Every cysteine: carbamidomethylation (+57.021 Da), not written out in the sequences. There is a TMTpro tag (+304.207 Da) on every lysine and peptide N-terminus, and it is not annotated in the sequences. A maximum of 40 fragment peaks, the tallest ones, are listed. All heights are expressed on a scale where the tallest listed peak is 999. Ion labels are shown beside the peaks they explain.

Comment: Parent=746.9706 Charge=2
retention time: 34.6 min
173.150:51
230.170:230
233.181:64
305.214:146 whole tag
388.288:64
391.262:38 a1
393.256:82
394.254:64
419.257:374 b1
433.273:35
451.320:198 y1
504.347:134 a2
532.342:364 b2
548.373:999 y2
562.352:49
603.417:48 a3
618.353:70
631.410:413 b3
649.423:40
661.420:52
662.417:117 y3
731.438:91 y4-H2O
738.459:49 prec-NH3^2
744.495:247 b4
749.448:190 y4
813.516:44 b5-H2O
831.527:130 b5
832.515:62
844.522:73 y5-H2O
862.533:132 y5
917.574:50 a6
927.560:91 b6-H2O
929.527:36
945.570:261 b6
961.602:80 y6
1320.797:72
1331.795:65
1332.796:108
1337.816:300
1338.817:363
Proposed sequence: NIVLSNPK
Estimated confidence: very strong
Elemental formula: C55[13C]14H119N13[15N]4O18 | Precursor error: -0.2 ppm | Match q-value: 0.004 | Stretches of unproven order: none

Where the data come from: In terms of species, the sample is from Homo sapiens. Conditions of this sample: material: cells; health: childhood B cell precursor acute lymphoblastic leukemia; extract: soluble protein after heat treatment; fraction: 56. Digestion enzyme: trypsin. Precursors were fragmented using HCD; instrument: Q Exactive HF.